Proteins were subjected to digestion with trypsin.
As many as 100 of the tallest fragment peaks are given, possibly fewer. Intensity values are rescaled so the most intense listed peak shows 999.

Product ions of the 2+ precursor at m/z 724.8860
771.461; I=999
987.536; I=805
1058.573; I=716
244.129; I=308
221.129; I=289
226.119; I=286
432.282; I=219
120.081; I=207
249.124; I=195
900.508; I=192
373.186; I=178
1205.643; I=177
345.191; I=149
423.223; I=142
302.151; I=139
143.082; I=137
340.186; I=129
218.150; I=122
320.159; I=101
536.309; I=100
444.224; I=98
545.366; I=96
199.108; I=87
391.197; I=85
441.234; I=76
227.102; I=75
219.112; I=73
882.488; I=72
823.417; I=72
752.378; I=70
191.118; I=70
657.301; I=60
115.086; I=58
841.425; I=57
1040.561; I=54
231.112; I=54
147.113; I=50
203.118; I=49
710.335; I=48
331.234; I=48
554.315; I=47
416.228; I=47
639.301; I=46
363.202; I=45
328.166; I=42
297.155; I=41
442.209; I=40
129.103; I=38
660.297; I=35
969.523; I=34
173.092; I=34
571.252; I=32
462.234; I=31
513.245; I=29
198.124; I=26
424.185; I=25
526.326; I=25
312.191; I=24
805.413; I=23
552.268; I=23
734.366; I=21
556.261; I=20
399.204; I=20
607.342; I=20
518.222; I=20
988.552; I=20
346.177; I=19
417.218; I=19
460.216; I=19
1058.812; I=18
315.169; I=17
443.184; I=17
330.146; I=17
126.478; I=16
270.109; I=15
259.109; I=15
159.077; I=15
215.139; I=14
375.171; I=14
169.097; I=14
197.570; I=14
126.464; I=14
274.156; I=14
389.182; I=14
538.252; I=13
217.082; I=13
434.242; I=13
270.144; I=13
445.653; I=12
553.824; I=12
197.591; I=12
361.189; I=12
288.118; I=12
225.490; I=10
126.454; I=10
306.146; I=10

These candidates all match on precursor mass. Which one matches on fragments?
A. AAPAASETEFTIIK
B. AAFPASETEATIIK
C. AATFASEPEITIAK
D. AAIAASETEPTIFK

C
b and y ions matched in the spectrum: 2 for A, 3 for B, 14 for C and 2 for D.

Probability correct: 0.99
Matched peaks: 115.086 = a2; 120.081 = immonium F; 129.103 = y1-H2O; 143.082 = b2; 147.113 = y1; 159.077 = int(AS); 173.092 = int(AT); 191.118 = int(FA-CO); 199.108 = int(EP-CO); 215.139 = int(IT); 217.082 = int(SE); 218.150 = y2; 219.112 = int(FA); 221.129 = int(TF-CO); 226.119 = b3-H2O; 227.102 = int(EP); 231.112 = int(TF-H2O); 244.129 = b3; 249.124 = int(TF); 270.109 = int(ASE-H2O); 288.118 = int(ASE); 302.151 = int(ATF-H2O); 306.146 = int(FAS); 320.159 = int(ATF); 331.234 = y3; 340.186 = int(PEI); 363.202 = a4; 373.186 = b4-H2O; 391.197 = b4; 432.282 = y4; 434.242 = a5; 441.234 = int(PEIT); 444.224 = b5-H2O; 462.234 = b5; 545.366 = y5; 554.315 = int(PEITI); 660.297 = b7-H2O; 771.461 = y7; 882.488 = y8-H2O; 900.508 = y8; 969.523 = y9-H2O; 987.536 = y9; 1040.561 = y10-H2O; 1058.573 = y10; 1205.643 = y11